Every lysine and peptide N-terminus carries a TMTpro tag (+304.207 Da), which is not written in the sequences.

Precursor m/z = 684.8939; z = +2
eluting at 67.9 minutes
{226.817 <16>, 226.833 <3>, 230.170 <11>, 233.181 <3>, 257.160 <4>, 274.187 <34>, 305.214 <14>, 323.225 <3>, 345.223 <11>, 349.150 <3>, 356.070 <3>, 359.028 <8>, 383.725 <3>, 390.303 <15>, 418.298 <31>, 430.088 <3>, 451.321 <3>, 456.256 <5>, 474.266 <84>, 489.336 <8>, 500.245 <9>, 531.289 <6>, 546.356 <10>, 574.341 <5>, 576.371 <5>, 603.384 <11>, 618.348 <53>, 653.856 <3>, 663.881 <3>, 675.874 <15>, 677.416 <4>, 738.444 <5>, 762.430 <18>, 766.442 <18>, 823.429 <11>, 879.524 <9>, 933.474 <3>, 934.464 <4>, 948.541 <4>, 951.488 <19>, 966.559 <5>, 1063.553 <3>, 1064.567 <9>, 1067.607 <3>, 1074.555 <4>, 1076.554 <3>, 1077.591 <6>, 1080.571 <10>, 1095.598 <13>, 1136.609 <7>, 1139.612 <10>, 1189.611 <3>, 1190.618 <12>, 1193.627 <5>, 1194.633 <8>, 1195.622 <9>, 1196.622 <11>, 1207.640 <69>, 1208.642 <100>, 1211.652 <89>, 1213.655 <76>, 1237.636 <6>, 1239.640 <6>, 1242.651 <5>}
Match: IQGYLSEVR
Conf.: confident
PTMs: only the fixed ones
Elemental formula: C55[13C]7H102N14[15N]2O18
Calculated monoisotopic mass: 1367.7734 Da
Precursor mass error: -0.1 ppm
Backbone bonds with an ion: 6 of 8
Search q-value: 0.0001
Protein match: Transcription termination/antitermination protein NusA (nusA, Q6MMS7)
Protein positions: 184-192
Neutral mass: 1367.773 Da
Fragment matches: y2 (274.187); y7 (823.429); y8 (951.488); b1 (418.298); b2 (546.356); b4 (766.442); b5 (879.524); b6 (966.559); b7 (1095.598); y2-NH3 (257.160); y8-H2O (933.474); y8-NH3 (934.464); b6-H2O (948.541); b7-H2O (1077.591); a1 (390.303); a4 (738.444); a7 (1067.607); int QGY (349.150); tag ion (305.214)

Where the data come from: This sample is of Bdellovibrio bacteriovorus HD100 origin. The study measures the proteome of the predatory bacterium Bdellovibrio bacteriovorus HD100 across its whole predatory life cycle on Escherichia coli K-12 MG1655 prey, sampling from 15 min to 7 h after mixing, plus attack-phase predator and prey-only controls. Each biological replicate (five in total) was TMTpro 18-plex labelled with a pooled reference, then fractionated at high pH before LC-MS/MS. The sample: strain: HD100 and K-12 MG1655; material: cell pellet; genotype: wild type; medium: Ca/HEPES buffer. Digestion was done with trypsin. Recorded on Orbitrap Fusion Lumos.